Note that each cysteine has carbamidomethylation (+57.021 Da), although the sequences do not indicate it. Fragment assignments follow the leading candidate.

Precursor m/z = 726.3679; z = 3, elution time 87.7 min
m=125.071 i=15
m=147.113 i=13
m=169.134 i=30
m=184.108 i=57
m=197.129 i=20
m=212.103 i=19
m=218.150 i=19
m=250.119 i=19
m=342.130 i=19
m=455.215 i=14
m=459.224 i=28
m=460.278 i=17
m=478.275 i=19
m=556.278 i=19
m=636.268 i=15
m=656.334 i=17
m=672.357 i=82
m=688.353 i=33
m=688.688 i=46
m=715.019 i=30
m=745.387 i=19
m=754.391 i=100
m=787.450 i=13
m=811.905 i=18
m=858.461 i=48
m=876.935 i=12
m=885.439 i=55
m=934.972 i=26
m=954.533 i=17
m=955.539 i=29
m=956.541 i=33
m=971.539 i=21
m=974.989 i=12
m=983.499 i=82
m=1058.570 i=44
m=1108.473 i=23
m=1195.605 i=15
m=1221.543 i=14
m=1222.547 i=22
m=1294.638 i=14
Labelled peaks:
y1	147.113
y2	218.150
y4	460.278
y6	672.357
y8	858.461
y9	971.539
y10	1058.570
y14++	754.391
y15++	811.905
y16++	885.439
y17++	934.972
y18++	983.499
y19+++	688.353
b2	212.103
y14-H2O++	745.387
y18-NH3++	974.989
a2	184.108
PV-CO internal	169.134
PV internal	197.129
PDE internal	342.130
PDEL internal	455.215
PVFD internal	459.224
PPVFD internal	556.278
y19+++ isotope	688.688
Putative peptide: NPPVFDPNTHSISVPDELAK (confident)
Mass error: +0.8 ppm
Protein: Broad-specificity linear acyl-CoA dehydrogenase FadE5 (fadE15, O53158)
Taxon: Mycobacterium tuberculosis

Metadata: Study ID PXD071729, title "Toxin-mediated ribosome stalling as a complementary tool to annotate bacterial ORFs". Sample origin: Mycobacterium tuberculosis H37Rv. Enzyme used for proteolysis: trypsin. Instrument of acquisition: Orbitrap Eclipse.